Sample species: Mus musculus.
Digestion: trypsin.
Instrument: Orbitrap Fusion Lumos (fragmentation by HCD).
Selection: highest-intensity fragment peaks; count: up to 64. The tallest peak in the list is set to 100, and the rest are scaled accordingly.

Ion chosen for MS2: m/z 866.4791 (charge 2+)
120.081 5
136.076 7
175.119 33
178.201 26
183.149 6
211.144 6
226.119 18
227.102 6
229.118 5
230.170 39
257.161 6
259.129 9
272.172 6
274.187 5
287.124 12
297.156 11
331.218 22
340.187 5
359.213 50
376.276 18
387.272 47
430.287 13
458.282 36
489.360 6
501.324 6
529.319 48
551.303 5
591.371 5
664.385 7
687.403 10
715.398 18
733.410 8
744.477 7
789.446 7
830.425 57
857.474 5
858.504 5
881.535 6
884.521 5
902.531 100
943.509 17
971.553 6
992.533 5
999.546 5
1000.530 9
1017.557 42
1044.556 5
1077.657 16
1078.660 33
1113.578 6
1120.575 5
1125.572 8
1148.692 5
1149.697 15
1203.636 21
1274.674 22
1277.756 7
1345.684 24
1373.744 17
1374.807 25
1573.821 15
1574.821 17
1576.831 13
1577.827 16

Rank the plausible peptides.
[TMT6plex]-EVAWN[Deamidated]LTSVDLVR
Reliability: 0.99

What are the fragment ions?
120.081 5 ?
136.076 7 ?
175.119 33 y1+
178.201 26 ?
183.149 6 ?
211.144 6 ?
226.119 18 ?
227.102 6 ?
229.118 5 internal-N[Deamidated]L
230.170 39 intact tag
257.161 6 y2-NH3+
259.129 9 ?
272.172 6 ?
274.187 5 y2+
287.124 12 ?
297.156 11 ?
331.218 22 a1+
340.187 5 ?
359.213 50 b1+
376.276 18 ?
387.272 47 y3+
430.287 13 a2+
458.282 36 b2+
489.360 6 ?
501.324 6 a3+
529.319 48 b3+
551.303 5 ?
591.371 5 ?
664.385 7 ?
687.403 10 a4+
715.398 18 b4+
733.410 8 ?
744.477 7 ?
789.446 7 y7+
830.425 57 b5+
857.474 5 parent-H2O++
858.504 5 ?
881.535 6 ?
884.521 5 y8-H2O+
902.531 100 y8+
943.509 17 b6+
971.553 6 ?
992.533 5 ?
999.546 5 y9-H2O+
1000.530 9 y9-NH3+
1017.557 42 y9+
1044.556 5 b7+
1077.657 16 ?
1078.660 33 ?
1113.578 6 b8-H2O+
1120.575 5 ?
1125.572 8 ?
1148.692 5 ?
1149.697 15 ?
1203.636 21 y10+
1274.674 22 y11+
1277.756 7 ?
1345.684 24 b10+
1373.744 17 y12+
1374.807 25 ?
1573.821 15 ?
1574.821 17 ?
1576.831 13 ?
1577.827 16 ?

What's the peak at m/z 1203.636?
At m/z 1203.636 the ion is y10+, which denotes the last 10 residues (WNLTSVDLVR), charge 1+.